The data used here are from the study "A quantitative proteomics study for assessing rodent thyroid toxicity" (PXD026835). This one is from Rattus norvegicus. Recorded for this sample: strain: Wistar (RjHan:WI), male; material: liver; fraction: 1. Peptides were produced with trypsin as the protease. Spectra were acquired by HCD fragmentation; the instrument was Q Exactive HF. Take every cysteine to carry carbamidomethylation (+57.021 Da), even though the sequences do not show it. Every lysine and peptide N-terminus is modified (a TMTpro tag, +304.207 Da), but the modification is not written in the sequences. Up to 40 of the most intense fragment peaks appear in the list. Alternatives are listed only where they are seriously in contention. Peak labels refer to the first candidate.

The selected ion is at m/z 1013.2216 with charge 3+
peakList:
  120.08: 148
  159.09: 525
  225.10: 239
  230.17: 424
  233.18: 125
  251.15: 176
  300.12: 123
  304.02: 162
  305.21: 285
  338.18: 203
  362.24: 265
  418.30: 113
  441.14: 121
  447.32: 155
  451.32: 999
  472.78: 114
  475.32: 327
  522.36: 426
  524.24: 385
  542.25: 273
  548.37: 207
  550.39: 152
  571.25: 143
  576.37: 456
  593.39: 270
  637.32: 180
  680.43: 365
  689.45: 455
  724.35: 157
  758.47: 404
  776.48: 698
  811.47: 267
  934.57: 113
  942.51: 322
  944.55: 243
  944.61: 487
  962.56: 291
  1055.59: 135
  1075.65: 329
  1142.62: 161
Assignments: 451.32 = y1, 776.48 = b5, 159.09 = imm. W, 576.37 = b3, 689.45 = b4, 522.36 = y2, 758.47 = b5-H2O, 680.43 = y4, 1075.65 = b7, 475.32 = b2, 942.51 = y6, 962.56 = b6, 305.21 = tag ion, 593.39 = y3, 811.47 = y5, 362.24 = b1, 944.55 = b6-H2O, 225.10 = int. HS, 548.37 = a3, 338.18 = int. LHS, 251.15 = int. LH, 1142.62 = y8, 447.32 = a2, 1055.59 = y7, 934.57 = a6
Candidate sequences:
* GLTLSWIGDGNNILHSIMMSAAK (almost certain)
Mods: only the fixed ones | Molecular formula: C122[13C]14H223N31[15N]4O38S2 | Theoretical neutral mass: 3036.6386 Da | Intensity explained: 73% | Bond coverage: 15 of 22 | Protein: Ornithine transcarbamylase, mitochondrial (Otc, P00481) | Residues: 188-210 | Taxon: Rattus norvegicus | Stretches of unproven order: G8-H15